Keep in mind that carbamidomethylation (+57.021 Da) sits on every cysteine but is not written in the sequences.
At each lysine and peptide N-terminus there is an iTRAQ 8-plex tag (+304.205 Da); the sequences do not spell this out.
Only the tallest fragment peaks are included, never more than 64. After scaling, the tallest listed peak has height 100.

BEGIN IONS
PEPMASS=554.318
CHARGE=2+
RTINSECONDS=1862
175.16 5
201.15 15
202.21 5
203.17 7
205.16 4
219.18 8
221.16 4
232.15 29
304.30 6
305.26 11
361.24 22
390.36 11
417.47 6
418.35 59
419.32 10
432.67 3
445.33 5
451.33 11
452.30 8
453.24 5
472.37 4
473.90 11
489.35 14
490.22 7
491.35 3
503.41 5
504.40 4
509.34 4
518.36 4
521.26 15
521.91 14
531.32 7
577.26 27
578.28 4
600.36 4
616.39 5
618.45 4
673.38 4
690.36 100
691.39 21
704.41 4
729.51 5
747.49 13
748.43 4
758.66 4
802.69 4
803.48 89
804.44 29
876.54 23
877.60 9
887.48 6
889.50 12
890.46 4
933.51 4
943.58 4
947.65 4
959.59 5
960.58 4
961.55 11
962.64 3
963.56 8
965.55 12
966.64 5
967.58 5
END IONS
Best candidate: ILSEEGR (0.50) / LLSEEGR (0.50)
Precursor neutral mass: 1106.621 Da
Fragment annotation (best match):
175.16  y(1)
232.15  y(2)
361.24  y(3)
577.26  y(5)
690.36  y(6)
418.35  b(1)
531.32  b(2)
618.45  b(3)
747.49  b(4)
876.54  b(5)
933.51  b(6)
673.38  y(6)-NH3
600.36  b(3)-H2O
729.51  b(4)-H2O
390.36  a(1)
503.41  a(2)
419.32  b(1) M+1
578.28  y(5) M+1
691.39  y(6) M+1
748.43  b(4) M+1
877.60  b(5) M+1

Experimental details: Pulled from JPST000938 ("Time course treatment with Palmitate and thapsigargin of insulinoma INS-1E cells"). Species sampled: Rattus rattus. Sample details: material: INS-1E insulinoma cells; strain: INS-1E. The digest was prepared with trypsin. Fragmentation: CID; instrument: LTQ Orbitrap Velos. Fragments were measured at unit resolution, so match them within 0.5 m/z.